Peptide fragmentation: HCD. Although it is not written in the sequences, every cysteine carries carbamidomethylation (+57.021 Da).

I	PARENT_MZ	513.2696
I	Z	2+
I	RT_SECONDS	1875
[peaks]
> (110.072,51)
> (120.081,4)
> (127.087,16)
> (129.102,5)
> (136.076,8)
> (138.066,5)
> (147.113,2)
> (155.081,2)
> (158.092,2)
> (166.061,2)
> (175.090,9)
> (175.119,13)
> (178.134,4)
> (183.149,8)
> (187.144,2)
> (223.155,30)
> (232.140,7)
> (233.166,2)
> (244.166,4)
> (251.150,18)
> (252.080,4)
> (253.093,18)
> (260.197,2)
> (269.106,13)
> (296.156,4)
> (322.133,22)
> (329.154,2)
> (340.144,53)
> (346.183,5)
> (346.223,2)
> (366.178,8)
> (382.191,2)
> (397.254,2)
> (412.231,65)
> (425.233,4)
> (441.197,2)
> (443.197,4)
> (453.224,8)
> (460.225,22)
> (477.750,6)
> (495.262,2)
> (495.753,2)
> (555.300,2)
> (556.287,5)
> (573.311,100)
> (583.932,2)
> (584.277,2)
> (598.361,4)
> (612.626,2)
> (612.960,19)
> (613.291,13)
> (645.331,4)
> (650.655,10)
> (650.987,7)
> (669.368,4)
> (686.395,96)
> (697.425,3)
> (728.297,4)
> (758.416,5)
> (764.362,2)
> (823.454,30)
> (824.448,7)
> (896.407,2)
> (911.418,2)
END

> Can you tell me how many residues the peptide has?
Number of residues: 9.

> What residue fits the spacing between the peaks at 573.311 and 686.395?
Delta = 113.084; match: leucine or isoleucine (L/I) (residue mass 113.084).

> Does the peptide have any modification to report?
Modifications to report: none.

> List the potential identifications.
AMHILNNGR
Chance of being right: 0.99

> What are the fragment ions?
- y1, 175.119
- y2, 232.140
- y3, 346.183
- y4, 460.225
- y5, 573.311
- y6, 686.395
- y7, 823.454
- y7++, 412.231
- y8++, 477.750
- b3, 340.144
- b4, 453.224
- y1-NH3, 158.092
- y3-NH3, 329.154
- y4-NH3, 443.197
- y5-NH3, 556.287
- y6-NH3, 669.368
- b3-H2O, 322.133
- a2, 175.090
- a4, 425.233
- HI-CO internal, 223.155
- HI internal, 251.150
- MH internal, 269.106
- MHI internal, 382.191
- imm. H, 110.072

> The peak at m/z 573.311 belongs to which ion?
Assignment for m/z 573.311: y5, i.e. the last 5 residues (LNNGR), charge 1+.

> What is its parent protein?
Very long-chain specific acyl-CoA dehydrogenase, mitochondrial (ACADVL, P49748), residues 333 to 341.

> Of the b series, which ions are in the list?
b3 and b4.

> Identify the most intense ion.
Ion: y5. m/z: 573.311. Corresponds to the last 5 residues (LNNGR), charge 1+.